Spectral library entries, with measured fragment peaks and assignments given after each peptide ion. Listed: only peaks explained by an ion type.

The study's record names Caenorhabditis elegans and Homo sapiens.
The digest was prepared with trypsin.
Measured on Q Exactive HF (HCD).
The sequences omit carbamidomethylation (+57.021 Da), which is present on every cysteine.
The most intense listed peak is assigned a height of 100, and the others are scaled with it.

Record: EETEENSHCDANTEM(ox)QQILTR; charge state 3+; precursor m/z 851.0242
175.119 62 y1+
231.097 94 a2+
241.081 39 b2-H2O+
259.094 31 b2+
276.166 87 y2+
342.128 36 b3-H2O+
360.139 18 b3+
389.248 100 y3+
502.333 72 y4+
630.393 54 y5+
741.423 16 y6-NH3+
758.460 84 y6+
905.484 49 y7+
970.526 43 y8-CH4SO+
1034.530 27 y8+
1071.579 27 y9-CH4SO+
1135.585 18 y9+
1214.413 16 b10-NH3+
Estimated probability: 0.99